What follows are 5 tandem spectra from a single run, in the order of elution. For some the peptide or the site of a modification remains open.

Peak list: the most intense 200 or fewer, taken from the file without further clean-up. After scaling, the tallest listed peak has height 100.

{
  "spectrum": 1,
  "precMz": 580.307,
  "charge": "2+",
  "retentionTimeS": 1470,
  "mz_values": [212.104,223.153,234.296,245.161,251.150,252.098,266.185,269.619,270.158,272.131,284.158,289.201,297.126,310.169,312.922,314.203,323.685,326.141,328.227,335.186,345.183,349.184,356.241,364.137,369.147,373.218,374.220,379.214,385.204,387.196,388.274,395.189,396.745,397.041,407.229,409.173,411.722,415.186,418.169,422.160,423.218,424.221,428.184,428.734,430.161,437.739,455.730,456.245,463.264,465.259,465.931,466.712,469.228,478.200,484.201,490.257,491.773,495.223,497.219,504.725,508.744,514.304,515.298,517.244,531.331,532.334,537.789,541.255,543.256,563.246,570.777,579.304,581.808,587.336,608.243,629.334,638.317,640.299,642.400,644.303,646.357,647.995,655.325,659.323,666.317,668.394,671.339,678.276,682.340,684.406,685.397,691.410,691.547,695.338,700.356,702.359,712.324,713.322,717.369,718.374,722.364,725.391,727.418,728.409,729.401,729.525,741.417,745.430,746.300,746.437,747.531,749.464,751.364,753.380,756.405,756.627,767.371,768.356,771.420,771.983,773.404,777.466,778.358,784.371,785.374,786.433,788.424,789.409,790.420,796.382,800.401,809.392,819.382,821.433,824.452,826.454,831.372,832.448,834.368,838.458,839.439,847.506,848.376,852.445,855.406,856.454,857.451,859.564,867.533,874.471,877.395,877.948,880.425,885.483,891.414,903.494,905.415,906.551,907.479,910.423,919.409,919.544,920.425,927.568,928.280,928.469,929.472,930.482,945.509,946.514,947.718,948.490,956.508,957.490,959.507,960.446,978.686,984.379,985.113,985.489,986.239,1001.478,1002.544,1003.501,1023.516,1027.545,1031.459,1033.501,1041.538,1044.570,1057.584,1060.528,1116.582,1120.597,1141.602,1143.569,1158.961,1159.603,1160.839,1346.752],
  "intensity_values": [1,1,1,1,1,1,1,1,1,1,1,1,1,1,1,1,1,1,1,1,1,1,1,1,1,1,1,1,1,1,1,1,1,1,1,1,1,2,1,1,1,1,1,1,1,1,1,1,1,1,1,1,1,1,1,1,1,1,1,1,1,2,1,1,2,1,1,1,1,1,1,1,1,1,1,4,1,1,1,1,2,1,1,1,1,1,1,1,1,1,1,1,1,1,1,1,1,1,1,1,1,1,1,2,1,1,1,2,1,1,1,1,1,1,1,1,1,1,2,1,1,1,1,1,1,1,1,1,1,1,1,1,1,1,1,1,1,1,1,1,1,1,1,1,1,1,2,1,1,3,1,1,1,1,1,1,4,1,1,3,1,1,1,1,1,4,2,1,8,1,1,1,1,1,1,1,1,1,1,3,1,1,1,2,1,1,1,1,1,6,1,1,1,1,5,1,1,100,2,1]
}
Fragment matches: 531.33 -> y(4); 646.36 -> y(5) +D; 323.69 -> y(5)^2; 745.43 -> y(6) +V; 373.22 -> y(6)^2; 874.47 -> y(7) +E; 437.74 -> y(7)^2; 945.51 -> y(8) +A; 1044.57 -> y(9) +V; 415.19 -> b(4); 985.49 -> b(9); 514.30 -> y(4)-17; 629.33 -> y(5)-17; 727.42 -> y(6)-18; 728.41 -> y(6)-17; 856.45 -> y(7)-18; 857.45 -> y(7)-17; 428.73 -> y(7)-18^2; 928.47 -> y(8)-17; 1027.55 -> y(9)-17; 712.32 -> b(7)-18; 957.49 -> a(9); 1159.60 -> parent; 532.33 -> y(4) isotope; 713.32 -> b(7)-18 isotope; 746.44 -> y(6) isotope; 929.47 -> y(8)-17 isotope; 930.48 -> y(8)-17 2nd isotope; 946.51 -> y(8) isotope
Putative peptide: DVAEVDTVRR
Assignment confidence: 99%
Probable second peptide in the scan: LQAAVDGPM[+15.9949]DK (2+, m/z 580.78): 409.17 -> y(3); 563.25 -> y(5); 678.28 -> y(6); 848.38 -> y(8); 919.41 -> y(9)

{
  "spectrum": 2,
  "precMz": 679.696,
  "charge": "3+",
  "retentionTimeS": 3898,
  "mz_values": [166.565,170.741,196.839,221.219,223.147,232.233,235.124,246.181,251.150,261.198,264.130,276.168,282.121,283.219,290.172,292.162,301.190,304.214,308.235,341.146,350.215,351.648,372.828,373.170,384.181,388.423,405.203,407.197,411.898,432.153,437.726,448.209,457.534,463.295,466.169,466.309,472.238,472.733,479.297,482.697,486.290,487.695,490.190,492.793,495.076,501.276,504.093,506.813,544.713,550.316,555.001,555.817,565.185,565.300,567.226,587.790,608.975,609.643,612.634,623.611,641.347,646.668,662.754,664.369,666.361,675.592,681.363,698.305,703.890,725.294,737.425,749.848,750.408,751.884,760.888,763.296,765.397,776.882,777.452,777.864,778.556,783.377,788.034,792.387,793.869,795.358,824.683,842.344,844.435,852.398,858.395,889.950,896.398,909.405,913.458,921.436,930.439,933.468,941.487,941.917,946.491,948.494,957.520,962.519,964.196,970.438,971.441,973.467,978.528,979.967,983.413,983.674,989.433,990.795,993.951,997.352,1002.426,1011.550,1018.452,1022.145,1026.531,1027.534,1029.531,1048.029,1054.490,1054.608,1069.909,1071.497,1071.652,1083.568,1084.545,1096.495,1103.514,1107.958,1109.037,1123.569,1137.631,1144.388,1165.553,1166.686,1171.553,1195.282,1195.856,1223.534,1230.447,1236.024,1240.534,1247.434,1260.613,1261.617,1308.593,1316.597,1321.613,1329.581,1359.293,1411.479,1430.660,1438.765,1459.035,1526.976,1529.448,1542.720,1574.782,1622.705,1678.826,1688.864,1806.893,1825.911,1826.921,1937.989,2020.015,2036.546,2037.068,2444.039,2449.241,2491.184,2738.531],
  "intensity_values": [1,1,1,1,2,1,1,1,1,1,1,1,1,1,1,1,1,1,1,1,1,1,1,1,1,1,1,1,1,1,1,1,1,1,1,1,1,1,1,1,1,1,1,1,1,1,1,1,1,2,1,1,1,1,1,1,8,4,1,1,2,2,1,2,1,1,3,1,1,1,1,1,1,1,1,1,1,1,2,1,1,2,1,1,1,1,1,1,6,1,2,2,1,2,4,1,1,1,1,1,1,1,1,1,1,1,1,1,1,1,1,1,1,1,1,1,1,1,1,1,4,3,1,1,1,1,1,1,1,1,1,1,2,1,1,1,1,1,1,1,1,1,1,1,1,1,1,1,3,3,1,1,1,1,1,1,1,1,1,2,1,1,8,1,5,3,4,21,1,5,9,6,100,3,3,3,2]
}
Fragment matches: 1260.61 -> y(12); 1574.78 -> y(15) +SNL; 844.44 -> y(16)^2 +L; 608.98 -> y(17)^3 +H; 1937.99 -> y(18) +I; 646.67 -> y(18)^3; 350.22 -> b(3) +VIH; 463.30 -> b(4) +L; 664.37 -> b(6) +SN; 777.45 -> b(7) +L; 1011.55 -> b(9) +PH; 1678.83 -> b(16); 1806.89 -> y(17)-18; 223.15 -> b(4)-18^2; 2037.07 -> parent; 1261.62 -> y(12) isotope
Putative peptide: VIHLSNLPHSGYSDSAVLK
Assignment confidence: 90%

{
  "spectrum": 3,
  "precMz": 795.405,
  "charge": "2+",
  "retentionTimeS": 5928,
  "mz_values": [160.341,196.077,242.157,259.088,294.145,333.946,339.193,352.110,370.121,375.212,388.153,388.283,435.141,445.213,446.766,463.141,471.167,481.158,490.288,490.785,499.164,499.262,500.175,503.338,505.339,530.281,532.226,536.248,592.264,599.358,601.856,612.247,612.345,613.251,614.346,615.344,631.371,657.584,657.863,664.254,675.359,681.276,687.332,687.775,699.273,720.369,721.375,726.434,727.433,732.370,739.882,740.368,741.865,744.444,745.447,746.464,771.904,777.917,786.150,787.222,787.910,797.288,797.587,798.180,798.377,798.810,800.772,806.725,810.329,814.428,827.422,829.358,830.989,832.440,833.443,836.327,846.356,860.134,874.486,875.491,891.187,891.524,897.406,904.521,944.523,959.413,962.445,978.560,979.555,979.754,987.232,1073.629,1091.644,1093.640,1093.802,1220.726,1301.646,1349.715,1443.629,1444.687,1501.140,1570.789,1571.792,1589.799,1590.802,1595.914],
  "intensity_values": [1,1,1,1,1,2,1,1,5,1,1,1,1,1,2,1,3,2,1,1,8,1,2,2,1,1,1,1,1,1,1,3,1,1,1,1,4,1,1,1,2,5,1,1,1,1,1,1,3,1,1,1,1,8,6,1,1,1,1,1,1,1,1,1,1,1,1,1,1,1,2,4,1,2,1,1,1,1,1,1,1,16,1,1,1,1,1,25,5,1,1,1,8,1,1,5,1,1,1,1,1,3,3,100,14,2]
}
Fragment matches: 388.28 -> y(3) +KLK; 631.37 -> y(5) +QD; 744.44 -> y(6) +L; 891.52 -> y(7) +F; 978.56 -> y(8) +S; 1091.64 -> y(9) +L; 1349.72 -> y(11) +EE; 675.36 -> y(11)^2; 739.88 -> y(12)^2 +E; 370.12 -> b(3) +[-17.0265]-QEE; 499.16 -> b(4) +E; 612.25 -> b(5) +L; 699.27 -> b(6) +S; 846.36 -> b(7) +F; 959.41 -> b(8) +L; 614.35 -> y(5)-17; 726.43 -> y(6)-18; 727.43 -> y(6)-17; 874.49 -> y(7)-17; 1073.63 -> y(9)-18; 352.11 -> b(3)-18; 481.16 -> b(4)-18; 681.28 -> b(6)-18; 471.17 -> a(4); 1589.80 -> parent; 613.25 -> b(5) isotope; 615.34 -> y(5)-17 isotope; 745.45 -> y(6) isotope; 875.49 -> y(7)-17 isotope; 979.56 -> y(8) isotope; 1590.80 -> parent isotope
Putative peptide: [-17.0265]-QEEELSFLQDKLK
Assignment confidence: 99%

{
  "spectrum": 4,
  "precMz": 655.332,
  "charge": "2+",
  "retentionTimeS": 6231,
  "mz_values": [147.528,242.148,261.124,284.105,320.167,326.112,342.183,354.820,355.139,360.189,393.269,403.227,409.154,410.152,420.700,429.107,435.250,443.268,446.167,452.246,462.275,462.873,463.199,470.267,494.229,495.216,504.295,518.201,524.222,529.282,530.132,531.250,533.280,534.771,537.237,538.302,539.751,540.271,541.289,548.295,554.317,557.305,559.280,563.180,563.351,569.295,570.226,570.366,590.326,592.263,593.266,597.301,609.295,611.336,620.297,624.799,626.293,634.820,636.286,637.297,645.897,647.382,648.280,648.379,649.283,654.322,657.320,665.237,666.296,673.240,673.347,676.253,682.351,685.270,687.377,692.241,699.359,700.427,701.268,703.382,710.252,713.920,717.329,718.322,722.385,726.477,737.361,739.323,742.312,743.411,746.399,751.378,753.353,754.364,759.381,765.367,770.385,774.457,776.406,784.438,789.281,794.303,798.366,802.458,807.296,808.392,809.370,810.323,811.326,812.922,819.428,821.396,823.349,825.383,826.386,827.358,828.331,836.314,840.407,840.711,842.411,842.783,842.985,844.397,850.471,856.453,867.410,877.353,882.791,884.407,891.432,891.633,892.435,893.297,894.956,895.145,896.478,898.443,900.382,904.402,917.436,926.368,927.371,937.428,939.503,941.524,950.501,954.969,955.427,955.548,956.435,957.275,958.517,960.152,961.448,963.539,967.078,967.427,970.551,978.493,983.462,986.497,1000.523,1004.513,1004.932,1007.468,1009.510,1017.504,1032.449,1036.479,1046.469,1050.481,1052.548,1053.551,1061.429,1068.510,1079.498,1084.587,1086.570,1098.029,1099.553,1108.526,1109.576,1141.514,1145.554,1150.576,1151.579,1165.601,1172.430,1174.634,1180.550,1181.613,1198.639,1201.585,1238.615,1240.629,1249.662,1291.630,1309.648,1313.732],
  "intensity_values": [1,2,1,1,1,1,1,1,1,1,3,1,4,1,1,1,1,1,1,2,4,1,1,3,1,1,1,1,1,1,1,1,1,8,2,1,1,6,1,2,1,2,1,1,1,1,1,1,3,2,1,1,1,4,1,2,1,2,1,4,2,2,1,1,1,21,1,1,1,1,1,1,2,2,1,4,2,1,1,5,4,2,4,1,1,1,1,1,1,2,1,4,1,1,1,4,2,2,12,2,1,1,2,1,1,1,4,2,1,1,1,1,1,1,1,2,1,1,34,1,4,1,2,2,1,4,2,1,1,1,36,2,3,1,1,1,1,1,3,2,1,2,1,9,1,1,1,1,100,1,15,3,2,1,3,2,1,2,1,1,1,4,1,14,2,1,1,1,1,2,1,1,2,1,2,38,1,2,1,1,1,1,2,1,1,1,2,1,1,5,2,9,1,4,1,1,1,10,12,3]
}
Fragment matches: 840.41 -> y(6); 420.70 -> y(6)^2; 955.43 -> y(7) +D; 1068.51 -> y(8) +I; 534.77 -> y(8)^2; 1181.61 -> y(9) +L; 1238.62 -> y(10) +G; 242.15 -> b(3) +AGL; 470.27 -> b(5) +ID; 770.39 -> b(7) +WN; 917.44 -> b(8) +M[+15.9949]; 590.33 -> y(5)-64; 637.30 -> y(5)-17; 776.41 -> y(6)-64; 891.43 -> y(7)-64; 937.43 -> y(7)-18; 1004.51 -> y(8)-64; 452.25 -> b(5)-18; 753.35 -> b(7)-17; 900.38 -> b(8)-17; 1046.47 -> b(9)-18; 1099.55 -> b(10)-64; 1145.55 -> b(10)-18; 409.15 -> int(NM[+15.9949]F); 892.44 -> y(7)-64 isotope; 956.44 -> y(7) isotope
Putative peptide: AGLIDWNM[+15.9949]FVK
Assignment confidence: 98%

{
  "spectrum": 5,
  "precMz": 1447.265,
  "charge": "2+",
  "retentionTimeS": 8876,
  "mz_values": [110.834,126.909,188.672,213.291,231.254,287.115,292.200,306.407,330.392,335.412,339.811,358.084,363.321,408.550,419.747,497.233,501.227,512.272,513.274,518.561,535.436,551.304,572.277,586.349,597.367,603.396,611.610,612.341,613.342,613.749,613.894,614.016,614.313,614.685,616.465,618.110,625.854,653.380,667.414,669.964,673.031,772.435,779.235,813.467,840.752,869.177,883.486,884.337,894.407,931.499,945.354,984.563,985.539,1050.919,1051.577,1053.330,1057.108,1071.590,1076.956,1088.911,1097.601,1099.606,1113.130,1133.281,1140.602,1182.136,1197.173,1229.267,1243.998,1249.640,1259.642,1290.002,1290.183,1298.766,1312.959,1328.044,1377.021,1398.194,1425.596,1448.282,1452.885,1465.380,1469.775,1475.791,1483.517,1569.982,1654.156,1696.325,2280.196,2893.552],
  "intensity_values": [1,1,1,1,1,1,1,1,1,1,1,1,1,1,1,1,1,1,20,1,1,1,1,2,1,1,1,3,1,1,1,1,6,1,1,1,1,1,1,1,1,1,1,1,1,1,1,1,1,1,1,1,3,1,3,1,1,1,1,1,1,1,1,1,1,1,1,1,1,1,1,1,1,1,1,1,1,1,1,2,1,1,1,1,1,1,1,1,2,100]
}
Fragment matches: 513.27 -> y(5); 612.34 -> y(6) +V; 883.49 -> y(9) +ATV; 1097.60 -> y(11) +LT; 2280.20 -> y(22); 1140.60 -> y(22)^2; 1197.17 -> y(23)^2 +I; 1290.18 -> y(25)^2 +AD; 501.23 -> b(6); 614.31 -> b(7) +I; 1051.58 -> b(11); 1249.64 -> b(13)-18; 613.34 -> y(6) isotope
Putative peptide: VGSAADIPINISETDLSLLTATVVPPSGR
Assignment confidence: 60%
Competing matches: another sequence or form (40%)

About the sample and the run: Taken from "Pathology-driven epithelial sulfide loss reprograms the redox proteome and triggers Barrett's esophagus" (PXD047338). Material from Homo sapiens was analysed. Recorded for this sample: material: esophageal biopsy. Protein digestion was performed with trypsin. For these measurements the instrument was timsTOF Pro 2.